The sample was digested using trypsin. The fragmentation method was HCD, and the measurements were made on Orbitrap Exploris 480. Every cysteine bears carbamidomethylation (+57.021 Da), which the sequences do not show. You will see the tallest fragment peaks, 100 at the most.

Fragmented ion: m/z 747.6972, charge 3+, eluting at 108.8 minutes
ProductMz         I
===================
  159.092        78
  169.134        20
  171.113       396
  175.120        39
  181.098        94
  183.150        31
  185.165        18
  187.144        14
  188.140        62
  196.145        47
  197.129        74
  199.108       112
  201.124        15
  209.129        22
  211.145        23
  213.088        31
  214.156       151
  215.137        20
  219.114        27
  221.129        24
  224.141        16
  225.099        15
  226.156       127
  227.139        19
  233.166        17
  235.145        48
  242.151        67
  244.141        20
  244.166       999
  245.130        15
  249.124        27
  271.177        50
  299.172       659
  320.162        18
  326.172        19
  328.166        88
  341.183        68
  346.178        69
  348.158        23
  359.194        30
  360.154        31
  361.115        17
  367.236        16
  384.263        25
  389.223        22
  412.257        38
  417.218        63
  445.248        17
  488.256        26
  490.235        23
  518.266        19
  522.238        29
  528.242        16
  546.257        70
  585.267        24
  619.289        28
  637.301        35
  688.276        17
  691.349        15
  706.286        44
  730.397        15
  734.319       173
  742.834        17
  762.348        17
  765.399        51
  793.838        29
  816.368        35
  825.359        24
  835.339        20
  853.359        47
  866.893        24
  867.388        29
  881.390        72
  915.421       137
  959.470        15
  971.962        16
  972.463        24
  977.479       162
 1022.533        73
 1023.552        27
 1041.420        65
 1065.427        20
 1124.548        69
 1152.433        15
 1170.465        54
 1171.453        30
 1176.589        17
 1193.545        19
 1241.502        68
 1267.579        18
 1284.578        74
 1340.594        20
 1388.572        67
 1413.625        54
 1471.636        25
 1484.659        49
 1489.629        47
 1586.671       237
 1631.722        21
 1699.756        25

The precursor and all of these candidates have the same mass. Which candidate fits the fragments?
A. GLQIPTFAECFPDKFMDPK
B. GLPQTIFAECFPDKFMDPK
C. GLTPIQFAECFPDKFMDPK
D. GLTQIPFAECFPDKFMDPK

Chosen: A (GLQIPTFAECFPDKFMDPK). Match counts for b and y ions: 19 for A, 14 for B, 14 for C and 14 for D.

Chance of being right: 99%
Ion assignments: 171.113 (b2) | 181.098 (int. PT-H2O) | 183.150 (int. IP-CO) | 199.108 (int. PT) | 211.145 (int. IP) | 213.088 (int. PD) | 214.156 (int. LQ-CO) | 219.114 (int. FA) | 221.129 (int. TF-CO) | 226.156 (y2-H2O) | 227.139 (y2-NH3) | 242.151 (int. LQ) | 244.166 (y2) | 245.130 (int. FP) | 249.124 (int. TF) | 271.177 (a3) | 299.172 (b3) | 320.162 (int. TFA) | 328.166 (int. PTF-H2O) | 341.183 (y3-H2O) | 346.178 (int. PTF) | 348.158 (int. FAE) | 359.194 (y3) | 360.154 (int. FPD) | 384.263 (a4) | 412.257 (b4) | 490.235 (y4) | 522.238 (int. DKFM) | 546.257 (int. PTFAE) | 619.289 (y5-H2O) | 637.301 (y5) | 706.286 (int. PTFAEC) | 734.319 (y12-NH3++) | 742.834 (y12++) | 765.399 (y6) | 816.368 (y13++) | 866.893 (y14++) | 867.388 (y14++ isotope) | 915.421 (y15++) | 959.470 (y8-H2O) | 971.962 (y16++) | 972.463 (y16++ isotope) | 977.479 (y8) | 1124.548 (y9) | 1284.578 (y10) | 1413.625 (y11) | 1484.659 (y12) | 1631.722 (y13)